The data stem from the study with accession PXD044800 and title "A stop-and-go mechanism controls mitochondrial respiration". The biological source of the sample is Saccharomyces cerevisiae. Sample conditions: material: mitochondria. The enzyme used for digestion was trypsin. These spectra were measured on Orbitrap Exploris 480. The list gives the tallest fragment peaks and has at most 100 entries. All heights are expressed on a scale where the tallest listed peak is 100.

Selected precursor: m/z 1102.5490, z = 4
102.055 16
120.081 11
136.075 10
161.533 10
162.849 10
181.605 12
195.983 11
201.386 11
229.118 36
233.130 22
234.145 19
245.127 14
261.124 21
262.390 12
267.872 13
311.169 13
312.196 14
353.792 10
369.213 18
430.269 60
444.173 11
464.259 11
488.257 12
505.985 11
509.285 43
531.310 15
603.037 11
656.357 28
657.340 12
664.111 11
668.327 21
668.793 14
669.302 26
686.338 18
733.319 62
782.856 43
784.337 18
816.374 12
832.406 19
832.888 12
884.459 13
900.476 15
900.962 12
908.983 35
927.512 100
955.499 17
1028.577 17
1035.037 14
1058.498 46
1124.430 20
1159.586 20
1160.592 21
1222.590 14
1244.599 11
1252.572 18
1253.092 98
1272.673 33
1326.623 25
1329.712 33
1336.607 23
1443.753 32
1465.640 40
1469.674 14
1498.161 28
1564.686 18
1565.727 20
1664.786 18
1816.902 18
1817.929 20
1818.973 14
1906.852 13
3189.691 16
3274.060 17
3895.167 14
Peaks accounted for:
mz,ion
234.145,y(2) +SK
430.269,y(4) +PV
531.310,y(5) +T
927.512,y(9)
464.259,y(9) 2+
1028.577,y(10) +T
1272.673,y(12) +PF
1329.712,y(13) +G
1443.753,y(14) +N
908.983,y(17) 2+ +PYI
229.118,b(2) +DL
1058.498,b(10)
1336.607,b(12) +YD
668.793,b(12) 2+
1465.640,b(13) +E
733.319,b(13) 2+
1564.686,b(14) +V
782.856,b(14) 2+
656.357,y(13)-H2O 2+
900.476,y(17)-NH3 2+
1222.590,b(22)-H2O 2+
233.130,internal PY-CO
245.127,internal PF
261.124,internal PY
369.213,internal ATPV
102.055,immonium E
120.081,immonium F
136.075,immonium Y
Assignment: DLLSADKDAEYDEVVEIDLNTLEPYINGPFTPDLATPVSK
Estimated confidence: 0.90
PTMs: none
Calculated monoisotopic mass: 4406.1581 Da
Matched intensity: 50%
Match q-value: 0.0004
Protein match: Aconitate hydratase, mitochondrial (ACO1, P19414)
Measured neutral mass: 4406.167 Da
Order not fixed by the main ion series: D1-L2, L3-E10, Y11-D12, V15-E23, P24-I26, P29-F30, P32-A35, P37-V38, S39-K40